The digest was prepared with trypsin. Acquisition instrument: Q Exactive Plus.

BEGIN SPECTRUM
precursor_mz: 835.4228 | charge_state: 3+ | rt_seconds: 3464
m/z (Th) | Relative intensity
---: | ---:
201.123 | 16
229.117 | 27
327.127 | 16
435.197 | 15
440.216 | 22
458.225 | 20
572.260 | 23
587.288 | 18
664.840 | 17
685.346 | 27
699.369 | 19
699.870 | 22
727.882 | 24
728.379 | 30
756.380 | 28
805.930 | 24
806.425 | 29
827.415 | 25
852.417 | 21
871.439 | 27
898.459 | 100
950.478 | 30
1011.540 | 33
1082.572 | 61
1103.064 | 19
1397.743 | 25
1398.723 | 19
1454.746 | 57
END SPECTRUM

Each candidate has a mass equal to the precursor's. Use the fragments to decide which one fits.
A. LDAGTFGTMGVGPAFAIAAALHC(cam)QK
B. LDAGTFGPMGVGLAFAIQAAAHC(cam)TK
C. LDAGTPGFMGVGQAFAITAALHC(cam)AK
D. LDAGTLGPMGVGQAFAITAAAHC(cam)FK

The answer is LDAGTFGTMGVGPAFAIAAALHC(cam)QK, option A. The b and y ion matches total 18 for A, 4 for B, 5 for C and 3 for D.

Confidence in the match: 0.99
Assignments: y3 (435.197); y4 (572.260); y5 (685.346); y6 (756.380); y7 (827.415); y8 (898.459); y9 (1011.540); y10 (1082.572); y13 (1397.743); y13 2+ (699.369); y14 (1454.746); y14 2+ (727.882); y16 2+ (805.930); y17 2+ (871.439); y19 2+ (950.478); y22 2+ (1103.064); b2 (229.117); b5 (458.225); b5-H2O (440.216); b6-H2O (587.288); a2 (201.123); y13 2+ isotope (699.870); y14 2+ isotope (728.379); y16 2+ isotope (806.425)